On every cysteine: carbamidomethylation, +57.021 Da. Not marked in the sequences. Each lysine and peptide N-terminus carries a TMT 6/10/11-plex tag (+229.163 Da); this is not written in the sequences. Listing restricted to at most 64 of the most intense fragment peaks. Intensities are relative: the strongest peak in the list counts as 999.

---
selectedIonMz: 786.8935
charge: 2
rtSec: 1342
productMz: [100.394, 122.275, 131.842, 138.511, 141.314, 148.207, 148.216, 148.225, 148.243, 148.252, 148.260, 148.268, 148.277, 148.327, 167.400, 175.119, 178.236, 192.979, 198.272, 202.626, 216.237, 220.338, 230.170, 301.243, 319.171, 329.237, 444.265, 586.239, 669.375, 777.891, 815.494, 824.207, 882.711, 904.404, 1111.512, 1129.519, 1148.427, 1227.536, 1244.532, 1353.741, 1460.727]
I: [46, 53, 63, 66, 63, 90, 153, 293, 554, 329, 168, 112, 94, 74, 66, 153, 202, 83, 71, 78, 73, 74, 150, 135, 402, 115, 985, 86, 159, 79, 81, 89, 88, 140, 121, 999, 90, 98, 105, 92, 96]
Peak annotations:
ion	m/z
y11	1129.519
b2	444.265
y3	319.171
b4	669.375
y1	175.119
intact tag	230.170
y9	904.404
a1	301.243
y11-H2O	1111.512
b1	329.237
precursor-H2O++	777.891
Best hit: VDPQPQSTGDGSR (confidence 0.90)
Elemental formula: C61[13C]4H106N19[15N]O25
Calculated monoisotopic mass: 1571.7743 Da
Precursor mass error: -1.1 ppm
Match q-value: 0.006
From protein: Trans-golgi network protein 2 (EPS15L1, A0ABI7W0I8)
Taxon: Felis catus
Measured neutral mass: 1571.772 Da
Residues whose order the peaks leave open: P3-Q4, P5-D10, G11-S12

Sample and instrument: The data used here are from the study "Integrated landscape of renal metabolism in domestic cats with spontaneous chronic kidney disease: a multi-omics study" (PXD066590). The material is from Felis catus. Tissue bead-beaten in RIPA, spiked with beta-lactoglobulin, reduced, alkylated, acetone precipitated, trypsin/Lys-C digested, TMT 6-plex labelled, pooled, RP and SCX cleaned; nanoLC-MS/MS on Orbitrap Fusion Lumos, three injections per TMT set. The sample: material: kidney cortex. Digest: trypsin. Acquired on Orbitrap Fusion Lumos.